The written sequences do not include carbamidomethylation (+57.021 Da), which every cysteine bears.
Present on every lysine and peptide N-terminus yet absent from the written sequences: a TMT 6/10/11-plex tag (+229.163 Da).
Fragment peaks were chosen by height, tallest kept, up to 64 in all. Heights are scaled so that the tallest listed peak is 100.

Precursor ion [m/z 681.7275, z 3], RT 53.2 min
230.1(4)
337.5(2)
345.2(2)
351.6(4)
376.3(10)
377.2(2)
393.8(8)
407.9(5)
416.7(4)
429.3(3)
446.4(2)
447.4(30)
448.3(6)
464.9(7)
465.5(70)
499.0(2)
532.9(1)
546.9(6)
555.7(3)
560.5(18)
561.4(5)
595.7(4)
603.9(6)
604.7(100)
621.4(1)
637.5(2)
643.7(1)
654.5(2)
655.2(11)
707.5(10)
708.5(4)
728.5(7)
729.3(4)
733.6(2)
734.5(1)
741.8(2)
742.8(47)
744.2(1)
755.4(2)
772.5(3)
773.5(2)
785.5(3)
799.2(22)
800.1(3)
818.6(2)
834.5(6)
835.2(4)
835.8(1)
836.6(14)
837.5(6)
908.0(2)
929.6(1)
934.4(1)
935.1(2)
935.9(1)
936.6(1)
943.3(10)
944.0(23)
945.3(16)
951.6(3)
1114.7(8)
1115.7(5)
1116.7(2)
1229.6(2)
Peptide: KNIDYDEFIAK (very high)
Bonds covered: 8 of 10 | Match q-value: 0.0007 | Source protein: ferredoxin--NADP(+) reductase (PECAL_5P09640, A0A8J2ST07) | Residues: 349-359 | Taxon: Pelagomonas calceolata | Neutral mass: 2042.161 Da | Residues the ladder does not order: K1-I3
Matched peaks:
  604.7 b6(2+)
  465.5 b4(2+)
  742.8 b8(2+)
  447.4 y2
  799.2 b9(2+)
  560.5 y3
  836.6 y5
  376.3 y1
  707.5 y4
  1114.7 y7
  837.5 y5 isotope
  546.9 b5(2+)
  448.3 y2 isotope
  834.5 b10(2+)
  407.9 b3(2+)
  1115.7 y7 isotope
  561.4 y3 isotope
  708.5 y4 isotope
  429.3 y2-H2O
  951.6 y6
  818.6 y5-H2O
  377.2 y1 isotope
  929.6 b4

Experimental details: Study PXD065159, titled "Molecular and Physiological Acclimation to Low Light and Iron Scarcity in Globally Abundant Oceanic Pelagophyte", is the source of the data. The sample comes from Pelagomonas calceolata. The sample: strain: CCMP1756; material: cells; medium: Aquil synthetic seawater; mixed conditions: iron replete, deplete and resupply at high and low light, day and night, plus pooled reference; fraction: 3. The proteins were cleaved with trypsin. Peptides were fragmented with CID and the spectra were recorded on LTQ Orbitrap Velos. Low-resolution MS/MS; allow 0.5 m/z on fragment masses.